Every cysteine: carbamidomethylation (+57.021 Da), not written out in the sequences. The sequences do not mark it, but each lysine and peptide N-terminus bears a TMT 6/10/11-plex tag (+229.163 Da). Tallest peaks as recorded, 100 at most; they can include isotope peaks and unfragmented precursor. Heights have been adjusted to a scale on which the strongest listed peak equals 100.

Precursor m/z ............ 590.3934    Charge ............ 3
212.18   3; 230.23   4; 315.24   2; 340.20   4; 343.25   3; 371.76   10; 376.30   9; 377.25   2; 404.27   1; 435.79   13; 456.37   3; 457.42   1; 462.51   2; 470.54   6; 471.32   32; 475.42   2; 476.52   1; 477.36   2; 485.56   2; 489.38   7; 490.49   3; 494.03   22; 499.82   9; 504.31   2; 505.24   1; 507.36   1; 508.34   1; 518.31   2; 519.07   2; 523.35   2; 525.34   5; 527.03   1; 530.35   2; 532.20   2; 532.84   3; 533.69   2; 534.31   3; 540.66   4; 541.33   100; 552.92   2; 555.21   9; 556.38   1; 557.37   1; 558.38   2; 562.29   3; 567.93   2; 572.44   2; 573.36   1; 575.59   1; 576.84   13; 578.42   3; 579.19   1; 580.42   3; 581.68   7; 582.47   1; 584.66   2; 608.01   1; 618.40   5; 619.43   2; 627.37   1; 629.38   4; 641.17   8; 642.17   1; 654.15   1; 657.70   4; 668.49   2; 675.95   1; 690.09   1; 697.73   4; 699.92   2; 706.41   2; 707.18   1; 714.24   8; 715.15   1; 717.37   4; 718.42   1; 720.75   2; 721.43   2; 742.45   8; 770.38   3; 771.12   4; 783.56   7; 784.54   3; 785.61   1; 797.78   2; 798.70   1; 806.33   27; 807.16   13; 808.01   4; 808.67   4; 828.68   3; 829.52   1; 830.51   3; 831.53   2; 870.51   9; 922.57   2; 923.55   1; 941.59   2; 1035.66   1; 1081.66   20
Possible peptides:
* LIVLDRLVELK [99%]
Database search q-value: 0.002; Protein match: Coatomer subunit beta (Copb1, P23514); Species: Rattus norvegicus; Measured neutral mass: 1768.158 Da
Explained peaks:
- b1, 343.25
- y1, 376.30
- y1 M+1, 377.25
- b2, 456.37
- b2 M+1, 457.42
- y2-H2O, 471.32
- y2, 489.38
- y6 2+, 494.03
- b8 2+, 576.84
- y3, 618.40
- y3 M+1, 619.43
- b4, 668.49
- b5, 783.56
- b5 M+1, 784.54
- y5, 830.51
- y5 M+1, 831.53

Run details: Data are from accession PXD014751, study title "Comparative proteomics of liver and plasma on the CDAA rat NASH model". The sample originates from Rattus norvegicus. Recorded for this sample: strain: Han Wistar (RjHan:WI); time: 12 weeks on diet; diet: CDAA and CSAA animals mixed in one TMT plex. The proteins underwent trypsin digestion. The instrument in this experiment was Orbitrap Fusion Lumos; ions were fragmented by CID. Expect fragment mass errors of up to 0.5 m/z.